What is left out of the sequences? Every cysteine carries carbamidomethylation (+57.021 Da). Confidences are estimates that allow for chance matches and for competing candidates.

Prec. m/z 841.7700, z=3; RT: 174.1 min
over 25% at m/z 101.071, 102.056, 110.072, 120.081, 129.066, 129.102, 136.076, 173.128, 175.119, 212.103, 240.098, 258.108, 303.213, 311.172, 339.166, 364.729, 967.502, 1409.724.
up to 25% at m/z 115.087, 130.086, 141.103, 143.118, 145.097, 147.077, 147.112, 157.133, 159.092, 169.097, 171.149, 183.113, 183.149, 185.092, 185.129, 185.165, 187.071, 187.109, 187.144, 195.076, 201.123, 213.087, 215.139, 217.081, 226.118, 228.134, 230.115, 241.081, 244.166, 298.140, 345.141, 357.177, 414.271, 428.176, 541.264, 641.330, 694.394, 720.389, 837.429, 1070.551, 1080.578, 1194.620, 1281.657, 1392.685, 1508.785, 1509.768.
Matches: {"EQVVSEQTLVQSNICLYIDKR via the M+1 peak": "probable"}
Modifications: only the fixed ones | Molecular formula: C108H180N30O37S | Monoisotopic mass: 2521.2846 Da | Source protein: Integrin alpha-X (ITGAX, P20702) | Protein's organism: Homo sapiens | Measured neutral mass: 2522.288 Da (M+1 peak)
Assignments: 101.071 (imm(Q)), 102.056 (a1), 136.076 (imm(Y)), 169.097 (internal VS-H2O), 175.119 (y1), 187.109 (internal VS), 187.144 (internal TL-CO), 215.139 (internal TL), 217.081 (internal SE), 228.134 (internal QV), 230.115 (a2), 240.098 (b2-H2O), 241.081 (b2-NH3), 258.108 (b2), 303.213 (y2), 339.166 (b3-H2O), 345.141 (internal SEQ), 357.177 (b3), 641.330 (y10^2), 694.394 (y5), 967.502 (y7), 1080.578 (y8), 1194.620 (y9), 1281.657 (y10), 1392.685 (y11-NH3), 1409.724 (y11), 1508.785 (y12)

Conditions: Sampled organism(s): Homo sapiens. Digestion of the proteins employed trypsin. Fragmentation method: HCD.